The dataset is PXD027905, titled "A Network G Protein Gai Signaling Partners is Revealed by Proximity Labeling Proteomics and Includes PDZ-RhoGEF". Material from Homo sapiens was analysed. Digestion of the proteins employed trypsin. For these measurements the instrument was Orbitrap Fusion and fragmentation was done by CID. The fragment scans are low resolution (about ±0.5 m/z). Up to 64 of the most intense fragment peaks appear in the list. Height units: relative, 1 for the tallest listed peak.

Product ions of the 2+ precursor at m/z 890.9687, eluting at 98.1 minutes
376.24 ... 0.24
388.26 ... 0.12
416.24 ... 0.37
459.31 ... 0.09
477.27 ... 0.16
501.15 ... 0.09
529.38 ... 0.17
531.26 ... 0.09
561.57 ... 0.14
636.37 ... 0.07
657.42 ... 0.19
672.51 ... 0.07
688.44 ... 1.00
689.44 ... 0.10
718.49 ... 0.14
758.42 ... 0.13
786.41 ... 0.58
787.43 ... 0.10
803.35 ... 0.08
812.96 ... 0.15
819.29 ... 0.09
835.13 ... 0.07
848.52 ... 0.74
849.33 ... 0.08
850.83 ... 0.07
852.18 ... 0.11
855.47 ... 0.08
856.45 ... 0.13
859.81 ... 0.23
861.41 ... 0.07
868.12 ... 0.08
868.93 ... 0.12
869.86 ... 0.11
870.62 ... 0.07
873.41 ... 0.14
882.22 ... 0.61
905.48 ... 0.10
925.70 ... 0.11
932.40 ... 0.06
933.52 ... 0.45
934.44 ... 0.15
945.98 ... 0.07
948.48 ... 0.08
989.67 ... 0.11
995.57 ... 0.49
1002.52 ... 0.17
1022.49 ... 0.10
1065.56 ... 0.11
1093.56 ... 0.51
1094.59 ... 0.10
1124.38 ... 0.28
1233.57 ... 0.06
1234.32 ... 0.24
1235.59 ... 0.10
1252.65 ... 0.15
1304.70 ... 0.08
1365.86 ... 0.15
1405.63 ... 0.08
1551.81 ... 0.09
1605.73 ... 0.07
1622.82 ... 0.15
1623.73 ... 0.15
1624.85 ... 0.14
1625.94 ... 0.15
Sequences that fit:
  [TMT6plex]-GEIQEFC[Carbamidomethyl]PNTK[TMT6plex] (prob. 99%)
Modified residues: a TMT 6/10/11-plex tag on the N-terminus, carbamidomethylation on C7 and a TMT 6/10/11-plex tag on K11
Calculated mass: 1779.9231 Da
Precursor mass error: -0.2 ppm
Cleavages seen: 8 of 10
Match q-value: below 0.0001
Observed mass: 1779.923 Da
Order not shown by the fragments: G1-E2, P8-N9
What each peak is: y1 = 376.24, y2 = 477.27, y4 = 688.44, y5 = 848.52, y6 = 995.57, y8 = 1252.65, y9 = 1365.86, b2 = 416.24, b3 = 529.38, b4 = 657.42, b5 = 786.41, b6 = 933.52, b7 = 1093.56, b9 = 1304.70, b10 = 1405.63, y2-H2O = 459.31, y8-NH3 = 1235.59, a2 = 388.26, a5 = 758.42, a6 = 905.48, a7 = 1065.56, p-H2O^2 = 882.22, y4 isotope = 689.44, b5 isotope = 787.43, y5 isotope = 849.33, b6 isotope = 934.44, b7 isotope = 1094.59